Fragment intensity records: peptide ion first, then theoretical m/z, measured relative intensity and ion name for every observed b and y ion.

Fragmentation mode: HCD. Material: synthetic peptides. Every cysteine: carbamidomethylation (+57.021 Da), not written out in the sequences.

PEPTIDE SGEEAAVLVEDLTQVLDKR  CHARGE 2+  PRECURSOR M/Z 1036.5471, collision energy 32
[
175.119  13 (y1)
274.103  17 (b3)
303.214  70 (y2)
403.146  13 (b4)
418.241  12 (y3)
474.183  21 (b5)
531.325  12 (y4)
545.220  61 (b6)
630.393  8 (y5)
644.289  48 (b7)
714.906  6 (y12++)
757.373  27 (b8)
758.452  7 (y6)
764.441  9 (y13++)
799.959  5 (y14++)
835.478  9 (y15++)
856.441  8 (b9)
859.500  16 (y7)
899.999  5 (y16++)
972.584  26 (y8)
985.484  3 (b10)
1087.611  33 (y9)
1100.511  2 (b11)
1216.653  76 (y10)
1315.722  84 (y11)
1428.806  100 (y12)
1527.874  36 (y13)
1598.911  19 (y14)
1669.948  6 (y15)
]

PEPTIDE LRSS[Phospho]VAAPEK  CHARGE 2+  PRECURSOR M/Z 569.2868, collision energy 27
[
147.113  27 (y1)
258.145  4 (y5++)
270.192  6 (b2)
276.155  5 (y2)
357.224  2 (b3)
373.208  100 (y3)
383.186  1 (b7++)
431.713  2 (b8++)
444.245  23 (y4)
496.234  1 (b9++)
512.745  3 (y9++)
515.282  12 (y5)
524.223  6 (b4)
614.351  13 (y6)
623.291  2 (b5)
694.328  21 (b6)
765.365  68 (b7)
781.349  1 (y7)
868.381  3 (y8)
991.461  18 (b9)
]

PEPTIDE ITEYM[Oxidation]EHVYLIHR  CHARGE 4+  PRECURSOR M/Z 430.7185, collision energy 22
[
156.593  2 (y2++)
175.119  4 (y1)
213.135  3 (y3++)
215.139  20 (b2)
269.677  2 (y4++)
312.178  14 (y2)
313.184  2 (y7+++)
351.208  3 (y5++)
400.742  3 (y6++)
405.210  4 (y9+++)
425.262  15 (y3)
459.564  20 (y10+++)
469.272  4 (y7++)
502.578  14 (y11+++)
533.793  7 (y8++)
536.261  100 (y12+++)
538.346  9 (y4)
591.760  3 (b9++)
607.311  16 (y9++)
688.843  84 (y10++)
701.409  7 (y5)
753.364  10 (y11++)
800.478  2 (y6)
]

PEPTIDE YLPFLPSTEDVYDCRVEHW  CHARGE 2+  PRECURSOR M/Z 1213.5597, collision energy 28
[
277.155  6 (b2)
342.156  6 (y2)
374.207  5 (b3)
471.199  2 (y3)
521.276  19 (b4)
634.360  17 (b5)
886.399  15 (y6)
896.883  41 (y14++)
953.425  14 (y15++)
1001.426  3 (y7)
1026.960  1 (y16++)
1075.486  100 (y17++)
1111.515  4 (b18++)
1132.028  3 (y18++)
1164.489  5 (y8)
1263.557  6 (y9)
1378.584  3 (y10)
1507.627  2 (y11)
1608.675  2 (y12)
1695.707  2 (y13)
1792.760  33 (y14)
1905.844  1 (y15)
]

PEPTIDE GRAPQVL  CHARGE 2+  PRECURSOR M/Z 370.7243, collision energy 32
[
132.102  30 (y1)
191.614  2 (b4++)
214.130  7 (b2)
231.170  9 (y2)
255.643  5 (b5++)
285.167  27 (b3)
382.220  6 (b4)
510.278  100 (b5)
609.347  16 (b6)
]

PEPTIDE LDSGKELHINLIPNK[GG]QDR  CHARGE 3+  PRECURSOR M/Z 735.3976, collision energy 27
[
175.119  6 (y1)
229.118  9 (b2)
436.223  18 (y6++)
440.730  7 (b8++)
492.765  2 (y7++)
497.272  7 (b9++)
554.293  35 (b10++)
610.835  34 (b11++)
630.309  3 (b6)
660.342  5 (y4)
667.377  13 (b12++)
774.385  3 (y5)
852.463  2 (y13++)
871.438  100 (y6)
880.452  9 (b8)
945.021  3 (y15++)
984.522  9 (y7)
988.537  7 (y16++)
993.536  3 (b9)
1097.606  5 (y8)
1211.649  7 (y9)
1220.663  6 (b11)
1333.747  5 (b12)
]

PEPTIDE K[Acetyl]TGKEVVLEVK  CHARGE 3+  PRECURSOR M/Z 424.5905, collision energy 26
[
147.113  12 (y1)
229.142  3 (b4++)
244.658  6 (y4++)
246.181  40 (y2)
293.663  24 (b5++)
294.192  10 (y5++)
343.198  10 (b6++)
375.224  18 (y3)
457.277  32 (b4)
488.308  100 (y4)
586.320  91 (b5)
587.376  96 (y5)
685.388  61 (b6)
686.445  19 (y6)
784.456  11 (b7)
815.487  6 (y7)
]

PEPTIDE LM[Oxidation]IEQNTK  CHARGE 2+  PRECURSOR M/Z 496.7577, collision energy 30
[
147.113  10 (y1)
248.160  5 (y2)
261.127  33 (b2)
362.203  9 (y3)
374.211  5 (b3)
440.216  14 (y7++)
490.262  12 (y4)
503.253  1 (b4)
619.305  34 (y5)
732.389  100 (y6)
879.424  18 (y7)
]

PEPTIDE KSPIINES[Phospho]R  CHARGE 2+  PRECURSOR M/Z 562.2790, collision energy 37
[
175.119  79 (y1)
216.134  100 (b2)
585.203  21 (y4)
698.287  29 (y5)
908.424  57 (y7)
]